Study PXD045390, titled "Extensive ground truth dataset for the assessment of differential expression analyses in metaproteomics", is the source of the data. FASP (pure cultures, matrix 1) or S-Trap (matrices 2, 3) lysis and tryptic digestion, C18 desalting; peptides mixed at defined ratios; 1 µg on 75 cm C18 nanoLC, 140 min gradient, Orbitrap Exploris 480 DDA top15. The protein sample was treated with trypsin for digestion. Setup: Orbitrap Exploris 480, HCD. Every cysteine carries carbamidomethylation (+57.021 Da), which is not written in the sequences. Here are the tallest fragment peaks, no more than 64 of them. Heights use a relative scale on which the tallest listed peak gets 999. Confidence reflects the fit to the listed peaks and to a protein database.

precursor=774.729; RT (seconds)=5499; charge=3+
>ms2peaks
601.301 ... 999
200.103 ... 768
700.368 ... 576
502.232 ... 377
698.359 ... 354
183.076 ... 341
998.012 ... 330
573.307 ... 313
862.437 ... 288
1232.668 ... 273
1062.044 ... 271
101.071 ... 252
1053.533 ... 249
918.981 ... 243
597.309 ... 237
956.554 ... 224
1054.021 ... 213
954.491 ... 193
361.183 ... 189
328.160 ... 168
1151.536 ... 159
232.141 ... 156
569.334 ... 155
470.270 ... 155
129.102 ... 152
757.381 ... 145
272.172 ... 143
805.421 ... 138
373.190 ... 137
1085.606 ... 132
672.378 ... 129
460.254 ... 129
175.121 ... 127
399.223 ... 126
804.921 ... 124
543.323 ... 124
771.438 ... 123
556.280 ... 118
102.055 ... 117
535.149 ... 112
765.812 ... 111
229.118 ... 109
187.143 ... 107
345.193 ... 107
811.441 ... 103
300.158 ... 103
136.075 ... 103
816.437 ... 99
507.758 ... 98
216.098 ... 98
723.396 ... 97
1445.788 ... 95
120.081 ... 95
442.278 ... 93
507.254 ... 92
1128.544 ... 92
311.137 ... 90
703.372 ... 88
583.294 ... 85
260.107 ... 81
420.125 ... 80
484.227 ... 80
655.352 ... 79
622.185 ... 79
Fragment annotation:
y1 +R: 175.121
y2 +P: 272.172
y4 +GL: 442.278
y5 +T: 543.323
y7 +EV: 771.438
y9 +GK: 956.554
y10 +E: 1085.606
y11 +F: 1232.668
y13 +NV: 1445.788
y13++: 723.396
y14++ +Y: 804.921
y15++ +D: 862.437
y16++ +I: 918.981
y17++ +A: 954.491
y18++ +S: 998.012
y19++ +Q: 1062.044
b2 +AQ: 200.103
b3 +Q: 328.160
y9-NH3++: 470.270
y19-NH3++: 1053.533
b2-NH3: 183.076
b3-NH3: 311.137
internal-QS: 216.098
internal-ID: 229.118
internal-AID: 300.158
imm(Q): 101.071
imm(E): 102.055
imm(F): 120.081
imm(Y): 136.075
y14++ isotope: 805.421
Suggested sequence: AQQSAIDYNVFEGKEVTGLPR
Certainty: 0.99
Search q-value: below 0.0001
Residues whose order the peaks leave open: A1-Q2, N9-V10, G13-K14, E15-V16, G18-L19